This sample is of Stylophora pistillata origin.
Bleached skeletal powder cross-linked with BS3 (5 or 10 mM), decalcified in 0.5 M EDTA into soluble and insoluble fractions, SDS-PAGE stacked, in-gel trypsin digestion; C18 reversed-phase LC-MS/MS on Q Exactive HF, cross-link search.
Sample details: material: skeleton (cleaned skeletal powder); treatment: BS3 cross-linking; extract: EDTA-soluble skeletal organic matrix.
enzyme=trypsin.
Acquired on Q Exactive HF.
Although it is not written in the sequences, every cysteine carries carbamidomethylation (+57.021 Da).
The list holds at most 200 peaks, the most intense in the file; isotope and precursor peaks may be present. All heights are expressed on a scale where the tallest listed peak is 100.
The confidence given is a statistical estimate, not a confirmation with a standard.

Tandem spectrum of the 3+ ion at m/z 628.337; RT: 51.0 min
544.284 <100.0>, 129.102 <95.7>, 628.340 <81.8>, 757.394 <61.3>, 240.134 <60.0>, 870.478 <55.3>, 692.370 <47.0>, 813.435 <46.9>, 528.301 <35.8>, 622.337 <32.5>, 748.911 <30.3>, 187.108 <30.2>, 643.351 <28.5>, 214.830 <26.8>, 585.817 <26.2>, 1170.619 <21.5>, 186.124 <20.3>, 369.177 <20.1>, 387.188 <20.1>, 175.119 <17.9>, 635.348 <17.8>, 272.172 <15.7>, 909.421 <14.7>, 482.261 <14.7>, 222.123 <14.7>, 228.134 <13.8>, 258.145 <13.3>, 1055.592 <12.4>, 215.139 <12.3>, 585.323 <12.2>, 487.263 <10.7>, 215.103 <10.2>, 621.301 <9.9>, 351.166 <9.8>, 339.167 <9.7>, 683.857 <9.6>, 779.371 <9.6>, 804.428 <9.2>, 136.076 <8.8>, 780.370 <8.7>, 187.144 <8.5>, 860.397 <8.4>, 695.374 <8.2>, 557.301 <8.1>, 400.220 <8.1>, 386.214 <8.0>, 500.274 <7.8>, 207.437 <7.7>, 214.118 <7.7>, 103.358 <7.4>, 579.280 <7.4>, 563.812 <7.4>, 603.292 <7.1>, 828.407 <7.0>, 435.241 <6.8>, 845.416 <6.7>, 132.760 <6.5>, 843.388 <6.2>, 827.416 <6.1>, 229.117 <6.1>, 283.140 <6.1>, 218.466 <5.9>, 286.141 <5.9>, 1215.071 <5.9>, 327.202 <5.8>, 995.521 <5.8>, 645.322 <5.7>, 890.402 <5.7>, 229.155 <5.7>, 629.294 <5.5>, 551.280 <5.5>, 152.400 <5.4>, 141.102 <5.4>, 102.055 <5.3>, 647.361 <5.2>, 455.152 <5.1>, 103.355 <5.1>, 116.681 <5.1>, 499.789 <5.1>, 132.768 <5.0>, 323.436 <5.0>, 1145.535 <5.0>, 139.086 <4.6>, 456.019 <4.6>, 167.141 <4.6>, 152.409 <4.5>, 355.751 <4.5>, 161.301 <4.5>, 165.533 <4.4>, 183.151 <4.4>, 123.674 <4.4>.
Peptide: EKELNVGDKLNVGTNPR
Certainty: confident, 99%
Mods: none
Chemical formula: C79H135N25O28
Monoisotopic mass: 1881.9908 Da
Explained intensity: 62%
Backbone bonds with an ion: 16 of 16
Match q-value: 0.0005
Protein: Laminin G domain-containing protein (M1T225)
Location: 120-136
Protein's organism: Stylophora pistillata
Peaks accounted for: a1 = 102.055, y1 = 175.119, internal-NV-CO = 186.124, internal-NV = 214.118, internal-LN = 228.134, b2-H2O = 240.134, b2 = 258.145, y2 = 272.172, internal-LNV = 327.202, b3-H2O = 369.177, y3 = 386.214, b3 = 387.188, internal-VGDK = 400.220, b4-H2O = 482.261, y4 = 487.263, y9^2 = 499.789, b4 = 500.274, y5 = 544.284, y10^2 = 557.301, b10^2 = 563.812, y16^3 = 585.323, y11^2 = 585.817, parent-H2O^3 = 622.337, parent^3 = 628.340, y12^2 = 635.348, y6 = 643.351, y13-NH3^2 = 683.857, y13^2 = 692.370, b6-H2O = 695.374, y14^2 = 748.911, y7 = 757.394, y15-H2O^2 = 804.428, y15^2 = 813.435, y8 = 870.478, b9-H2O = 995.521, y11 = 1170.619